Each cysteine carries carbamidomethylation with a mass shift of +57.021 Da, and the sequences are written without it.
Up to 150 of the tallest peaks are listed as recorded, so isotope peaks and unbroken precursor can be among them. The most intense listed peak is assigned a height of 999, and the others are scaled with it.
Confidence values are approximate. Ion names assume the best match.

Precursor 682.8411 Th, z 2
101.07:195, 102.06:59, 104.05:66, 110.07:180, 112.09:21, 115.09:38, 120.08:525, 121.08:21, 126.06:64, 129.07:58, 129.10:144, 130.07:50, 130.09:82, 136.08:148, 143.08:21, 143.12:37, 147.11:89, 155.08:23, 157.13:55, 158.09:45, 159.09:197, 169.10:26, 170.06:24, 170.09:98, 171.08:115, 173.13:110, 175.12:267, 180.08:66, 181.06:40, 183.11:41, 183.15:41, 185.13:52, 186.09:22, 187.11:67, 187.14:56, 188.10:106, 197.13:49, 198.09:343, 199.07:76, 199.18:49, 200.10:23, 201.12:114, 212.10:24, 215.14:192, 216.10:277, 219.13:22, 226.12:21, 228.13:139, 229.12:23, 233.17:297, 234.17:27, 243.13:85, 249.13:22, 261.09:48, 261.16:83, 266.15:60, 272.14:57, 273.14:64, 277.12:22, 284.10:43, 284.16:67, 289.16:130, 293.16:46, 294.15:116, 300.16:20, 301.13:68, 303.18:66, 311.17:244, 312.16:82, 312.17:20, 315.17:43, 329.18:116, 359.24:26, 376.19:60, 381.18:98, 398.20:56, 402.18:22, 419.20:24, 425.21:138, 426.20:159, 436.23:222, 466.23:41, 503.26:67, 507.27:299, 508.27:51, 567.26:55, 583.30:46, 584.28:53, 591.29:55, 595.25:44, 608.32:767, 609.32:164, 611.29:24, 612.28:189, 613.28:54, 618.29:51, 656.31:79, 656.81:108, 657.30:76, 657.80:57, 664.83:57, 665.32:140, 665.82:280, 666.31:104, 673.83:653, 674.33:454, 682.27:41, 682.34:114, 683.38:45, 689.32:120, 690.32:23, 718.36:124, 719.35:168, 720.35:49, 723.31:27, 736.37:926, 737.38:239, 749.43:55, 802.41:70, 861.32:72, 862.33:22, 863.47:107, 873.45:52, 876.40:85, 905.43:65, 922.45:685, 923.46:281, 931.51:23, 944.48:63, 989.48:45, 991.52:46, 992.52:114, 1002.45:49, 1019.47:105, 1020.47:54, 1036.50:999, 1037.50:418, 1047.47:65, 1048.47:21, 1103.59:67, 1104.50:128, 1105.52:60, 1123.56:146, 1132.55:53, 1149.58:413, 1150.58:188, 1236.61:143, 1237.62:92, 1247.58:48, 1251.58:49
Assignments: a(1) at 101.07, imm. R-NH3 at 112.09, imm. F at 120.08, imm. F 13C at 121.08, y(1)-NH3 at 158.09, imm. W at 159.09, int SI-CO at 173.13, y(1) at 175.12, int SI-H2O at 183.11, a(2) at 188.10, b(2)-H2O at 198.09, b(2)-NH3 at 199.07, int SI at 201.12, b(2) at 216.10, int IN at 228.13, y(2)-NH3 at 272.14, int NW-CO at 273.14, y(2) at 289.16, int NW at 301.13, b(3)-H2O at 311.17, b(3)-NH3 at 312.16, b(3)-H2O 13C at 312.17, int SIN at 315.17, b(3) at 329.18, y(3)-NH3 at 419.20, b(4)-H2O at 425.21, b(4)-NH3 at 426.20, y(3) at 436.23, y(4) at 507.27, y(4) 13C at 508.27, y(5)-NH3 at 591.29, y(5) at 608.32, y(5) 13C at 609.32, b(5)-H2O at 611.29, b(5)-NH3 at 612.28, b(5)-NH3 13C at 613.28, prec-H2O++ at 673.83, prec-H2O++ 13C at 674.33, y(6)-H2O at 718.36, y(6)-NH3 at 719.35, y(6)-NH3 13C at 720.35, y(6) at 736.37, y(6) 13C at 737.38, y(7)-NH3 at 905.43, y(7) at 922.45, y(7) 13C at 923.46, y(8)-NH3 at 1019.47, y(8)-NH3 13C at 1020.47, y(8) at 1036.50, y(8) 13C at 1037.50, y(9)-NH3 at 1132.55, y(9) at 1149.58, y(9) 13C at 1150.58, y(10) at 1236.61, y(10) 13C at 1237.62
Ranking:
#1 QSINWQTAFNR (firm, 99%)
Modified residues: none; Chemical formula: C60H89N19O18; Calculated mass: 1363.6633 Da; Precursor error: +3.2 ppm; Intensity explained: 64%; Cleavages seen: 10 of 10; Organism: Homo sapiens

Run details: The sample is from Homo sapiens. The sample: material: stimulated saliva; extract: LysC and trypsin digest; method: nano-LC C18 reversed phase, Q Exactive HF, top12 DDA HCD. Which fragmentation method? HCD.